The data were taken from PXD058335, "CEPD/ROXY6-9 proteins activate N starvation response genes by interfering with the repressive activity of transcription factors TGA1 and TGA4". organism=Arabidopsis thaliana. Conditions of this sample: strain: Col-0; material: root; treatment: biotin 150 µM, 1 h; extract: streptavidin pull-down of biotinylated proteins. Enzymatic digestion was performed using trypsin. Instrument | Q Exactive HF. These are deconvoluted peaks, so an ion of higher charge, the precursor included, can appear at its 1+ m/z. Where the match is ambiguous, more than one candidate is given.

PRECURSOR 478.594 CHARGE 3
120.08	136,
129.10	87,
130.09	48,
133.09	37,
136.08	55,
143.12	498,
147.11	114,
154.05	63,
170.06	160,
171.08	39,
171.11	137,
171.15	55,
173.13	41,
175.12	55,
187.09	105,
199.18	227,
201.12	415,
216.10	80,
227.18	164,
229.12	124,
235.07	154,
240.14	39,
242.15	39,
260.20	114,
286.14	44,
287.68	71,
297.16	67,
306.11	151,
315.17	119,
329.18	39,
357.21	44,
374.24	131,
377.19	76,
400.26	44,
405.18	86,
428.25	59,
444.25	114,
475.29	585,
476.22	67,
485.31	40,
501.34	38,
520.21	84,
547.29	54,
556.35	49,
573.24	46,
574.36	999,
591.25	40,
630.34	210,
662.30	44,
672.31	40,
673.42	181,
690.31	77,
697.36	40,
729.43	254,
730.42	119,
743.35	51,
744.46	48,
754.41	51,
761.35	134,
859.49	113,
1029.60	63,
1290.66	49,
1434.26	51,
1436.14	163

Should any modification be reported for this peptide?
Yes (oxidation on M4).

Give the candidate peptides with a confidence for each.
GISM[Oxidation]AVDAVVTNLK
Confidence: 0.99

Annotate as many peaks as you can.
574.36 (y5) | 475.29 (y4) | 143.12 (a2) | 201.12 (int IS) | 673.42 (y6) | 235.07 (int SM[Oxidation]) | 306.11 (int SM[Oxidation]A) | 171.11 (b2) | 761.35 (b8) | 374.24 (y3) | 315.17 (int VTN) | 260.20 (y2) | 147.11 (y1) | 859.49 (y8) | 129.10 (y1-H2O) | 405.18 (b4) | 216.10 (int TN) | 690.31 (b7) | 377.19 (a4) | 287.68 (y5++) | 297.16 (int VTN-H2O) | 476.22 (b5) | 1029.60 (y10) | 428.25 (int VTNL) | 743.35 (b8-H2O) | 556.35 (y5-H2O) | 130.09 (y1-NH3) | 744.46 (y7) | 357.21 (y3-NH3) | 173.13 (int IS-CO) | 697.36 (b8-CH4SO) | 329.18 (int TNL) | 240.14 (b3-H2O)

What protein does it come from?
Chaperonin CPN60, mitochondrial (CPN60, P29197), residues 149 to 162; it is shared, with other genes numbering 1.

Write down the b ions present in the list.
b2, b4, b5, b7 and b8.

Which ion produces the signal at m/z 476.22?
The identity of the m/z 476.22 peak is b5: the first 5 residues (GISMA), charge 1+.